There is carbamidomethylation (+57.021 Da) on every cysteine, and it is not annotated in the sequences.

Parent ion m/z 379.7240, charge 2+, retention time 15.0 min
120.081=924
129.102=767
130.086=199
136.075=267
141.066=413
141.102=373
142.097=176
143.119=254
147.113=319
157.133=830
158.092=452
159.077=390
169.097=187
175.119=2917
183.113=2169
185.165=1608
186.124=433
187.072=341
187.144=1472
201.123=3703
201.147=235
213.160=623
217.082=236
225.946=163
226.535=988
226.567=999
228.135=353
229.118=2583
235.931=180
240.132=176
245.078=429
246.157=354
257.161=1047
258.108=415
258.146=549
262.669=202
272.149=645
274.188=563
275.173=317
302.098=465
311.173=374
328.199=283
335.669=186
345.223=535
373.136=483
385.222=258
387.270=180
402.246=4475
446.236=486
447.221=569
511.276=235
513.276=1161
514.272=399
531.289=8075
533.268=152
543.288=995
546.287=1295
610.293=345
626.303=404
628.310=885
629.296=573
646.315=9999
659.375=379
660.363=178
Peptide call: VLVGDQK [0.90]
Mods: none | Elemental formula: C33H59N9O11 | Precursor error: +0.1 ppm | Bond coverage: 5 of 6 | From protein: Aldehyde dehydrogenase domain-containing protein (FOMPIDRAFT_56577, S8FCR0) | Location: 351-357 | Order not fixed by the main ion series: G4-D5
Peak annotations:
147.113,y1
275.173,y2
447.221,y4
546.287,y5
659.375,y6
213.160,b2
129.102,y1-H2O
130.086,y1-NH3
257.161,y2-H2O
258.146,y2-NH3
185.165,a2

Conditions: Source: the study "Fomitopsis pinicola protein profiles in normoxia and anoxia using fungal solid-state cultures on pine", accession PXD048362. The sample material stems from Fomitopsis pinicola. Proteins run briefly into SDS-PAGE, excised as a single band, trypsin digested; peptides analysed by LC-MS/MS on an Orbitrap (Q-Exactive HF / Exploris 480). The peptides come from proteins digested with trypsin. MS/MS acquired on Orbitrap Exploris 480.